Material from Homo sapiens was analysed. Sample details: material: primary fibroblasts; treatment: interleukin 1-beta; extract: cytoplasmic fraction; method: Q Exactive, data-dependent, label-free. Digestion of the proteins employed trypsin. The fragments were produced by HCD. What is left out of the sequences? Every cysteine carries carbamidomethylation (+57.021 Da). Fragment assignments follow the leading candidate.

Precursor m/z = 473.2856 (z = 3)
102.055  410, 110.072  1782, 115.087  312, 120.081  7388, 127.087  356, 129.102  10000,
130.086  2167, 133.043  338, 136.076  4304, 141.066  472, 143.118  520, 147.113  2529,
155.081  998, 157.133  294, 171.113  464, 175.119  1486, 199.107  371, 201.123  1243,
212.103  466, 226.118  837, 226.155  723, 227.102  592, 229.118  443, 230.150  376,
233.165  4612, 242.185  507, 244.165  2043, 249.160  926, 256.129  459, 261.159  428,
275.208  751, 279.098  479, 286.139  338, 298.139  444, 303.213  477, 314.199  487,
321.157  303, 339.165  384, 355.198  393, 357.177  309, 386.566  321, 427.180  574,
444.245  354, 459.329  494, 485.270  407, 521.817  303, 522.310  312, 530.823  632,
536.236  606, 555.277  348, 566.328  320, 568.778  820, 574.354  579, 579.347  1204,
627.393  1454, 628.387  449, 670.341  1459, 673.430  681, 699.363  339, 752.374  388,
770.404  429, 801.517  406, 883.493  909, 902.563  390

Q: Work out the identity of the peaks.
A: 129.102: y1-18, 120.081: Imm-F, 233.165: a2, 147.113: y1, 130.086: y1-17, 579.347: y11(2+), 275.208: y2, 673.430: y6, 530.823: y10(2+), 574.354: y5, 459.329: y4, 256.129: internal PGT, 261.159: b2, 485.270: internal PGTTK, 801.517: y7, 902.563: y8, 444.245: internal TKVD, 286.139: internal VDA, 386.566: y11(3+), 522.310: y10-17(2+), 357.177: internal PGTT, 521.817: y10-18(2+)

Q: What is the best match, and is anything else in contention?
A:
1. FIPGTTKVDALKK | 0.99